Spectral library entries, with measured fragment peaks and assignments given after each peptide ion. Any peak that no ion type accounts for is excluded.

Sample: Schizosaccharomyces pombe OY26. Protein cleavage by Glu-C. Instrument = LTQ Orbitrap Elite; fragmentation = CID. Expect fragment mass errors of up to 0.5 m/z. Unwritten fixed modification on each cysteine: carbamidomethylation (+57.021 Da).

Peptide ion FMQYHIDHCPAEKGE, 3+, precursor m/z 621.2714
251.04	32	a2
278.98	16	b2
333.11	15	y3
395.94	22	y7²⁺
464.36	25	y8²⁺
536.91	49	b8²⁺
572.55	43	y14³⁺ or b14³⁺
578.16	17	y10²⁺
630.29	87	y6
631.29	26	y6+i
647.00	42	y11²⁺
665.75	18	b10²⁺
728.74	100	y12²⁺
765.40	26	b12²⁺
790.25	17	y7
792.84	76	y13²⁺
829.69	14	b13²⁺
858.36	39	y14²⁺ or b14²⁺
927.47	16	y8
935.37	15	b7
1072.36	21	b8
1073.42	15	b8+i
Posterior probability: 0.99

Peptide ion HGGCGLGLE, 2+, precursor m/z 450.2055
261.12	13	y2
318.22	14	y3
320.17	11	b7²⁺
376.75	34	b8²⁺
469.26	6	b5
582.33	42	b6
639.33	70	b7
752.42	100	b8
753.35	8	b8+i
Posterior probability: 0.99

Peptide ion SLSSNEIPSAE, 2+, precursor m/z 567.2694
219.15	4	y2
385.10	4	y4-H2O
403.15	100	y4
404.27	2	y4+i
498.25	6	y5-H2O
516.23	48	y5
600.24	13	b6-H2O
618.24	33	b6
713.32	22	b7-H2O
731.31	55	b7
Posterior probability: 0.99

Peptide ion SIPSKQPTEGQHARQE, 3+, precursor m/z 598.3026
413.37	2	y7²⁺
503.26	2	y4
531.78	100	y14³⁺
640.75	3	y11²⁺
705.11	3	y12²⁺
748.36	2	y13²⁺
797.16	40	y14²⁺
Posterior probability: 0.99

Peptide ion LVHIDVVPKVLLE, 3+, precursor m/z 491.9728
147.94	4	y1
261.26	2	y2
339.22	6	b6²⁺
349.84	52	y6²⁺
388.88	33	b7²⁺
399.24	3	y7²⁺
607.63	15	b11²⁺
664.17	58	b12²⁺
677.38	59	b6
678.33	19	b6+i
680.46	2	y6-H2O
681.36	1	y6-H2O+i
698.42	100	y6
699.46	28	y6+i
776.47	32	b7
777.42	11	b7+i
Posterior probability: 0.99

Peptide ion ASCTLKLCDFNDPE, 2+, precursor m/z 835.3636
245.06	20	y2
360.26	13	y3
474.35	5	y4
515.36	9	b5-H2O
533.25	7	b5
621.45	4	y5
736.33	7	y6
774.42	19	b7
775.40	10	b7+i
896.47	13	y7
934.41	34	b8
935.48	11	b8+i
1009.49	17	y8
1049.55	13	b9
1050.65	7	b9+i
1137.50	18	y9
1138.69	9	y9+i
1196.50	16	b10
1197.53	8	b10+i
1250.65	5	y10
1310.57	17	b11
1311.54	13	b11+i
1407.73	7	b12-H2O
1425.60	100	b12
1426.65	65	b12+i
Posterior probability: 0.99